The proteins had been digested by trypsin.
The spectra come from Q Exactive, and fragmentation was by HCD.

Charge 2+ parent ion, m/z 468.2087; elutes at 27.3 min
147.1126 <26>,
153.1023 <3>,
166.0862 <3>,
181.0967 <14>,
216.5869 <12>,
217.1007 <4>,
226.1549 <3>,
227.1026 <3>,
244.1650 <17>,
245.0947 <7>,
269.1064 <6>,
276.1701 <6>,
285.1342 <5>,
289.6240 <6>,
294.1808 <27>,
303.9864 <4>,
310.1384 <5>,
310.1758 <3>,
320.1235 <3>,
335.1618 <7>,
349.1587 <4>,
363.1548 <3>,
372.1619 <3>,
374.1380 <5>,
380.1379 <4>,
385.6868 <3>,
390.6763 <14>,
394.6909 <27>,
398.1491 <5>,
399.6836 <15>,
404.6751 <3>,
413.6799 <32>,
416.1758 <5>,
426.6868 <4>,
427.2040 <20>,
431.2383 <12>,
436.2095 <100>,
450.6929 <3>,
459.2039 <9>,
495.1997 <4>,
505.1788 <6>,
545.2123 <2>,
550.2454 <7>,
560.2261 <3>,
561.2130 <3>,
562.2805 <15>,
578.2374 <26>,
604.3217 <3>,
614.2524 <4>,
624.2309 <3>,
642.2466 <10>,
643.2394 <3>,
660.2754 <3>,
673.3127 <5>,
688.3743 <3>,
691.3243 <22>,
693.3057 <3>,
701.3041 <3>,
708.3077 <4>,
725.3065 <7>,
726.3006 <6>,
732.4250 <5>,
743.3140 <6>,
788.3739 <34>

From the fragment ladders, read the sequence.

The precursor m/z of 468.2087 at charge 2+ translates to a neutral mass of 934.403 Da.

Reading from the C-terminal end, the y series starts at water plus a proton (19.018):
y1 147.1126: +128.0948 = K
y2 294.1808: +147.0682 = F
y3 431.2383: +137.0575 = H
y4 562.2805: +131.0422 = M
y5 691.3243: +129.0438 = E
y6 788.3739: +97.0496 = P
Delta (MH+ - last y): 147.04 = M(+15.99)

The b series is read from the N-terminus and starts from a proton (1.007):
b2 245.0947: +244.0874 = possibly D + E, or M(+15.99) + P
b3 374.1380: +129.0433 = E
b4 505.1788: +131.0408 = M
Interval from the last b ion to the full peptide (MH+ less H2O): 412.22 = residues not identified by this step

With a calculated mass of 934.404 Da, M[+15.9949]PEMHFK is the matched peptide.

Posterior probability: 99%
Fragment assignments: 436.2095 prec-CH4SO++, 788.3739 y6, 394.6909 y6++, 294.1808 y2, 147.1126 y1, 578.2374 b5-CH4SO, 691.3243 y5, 562.2805 y4, 181.0967 b2-CH4SO, 431.2383 y3, 459.2039 prec-H2O++, 245.0947 b2, 725.3065 b6-CH4SO, 276.1701 y2-H2O, 505.1788 b4, 398.1491 int(EMH), 673.3127 y5-H2O, 310.1384 b3-CH4SO, 416.1758 int(MHF), 374.1380 b3, 217.1007 a2, 495.1997 int(PEMH), 380.1379 int(EMH-H2O), 624.2309 b5-H2O, 385.6868 y6-H2O++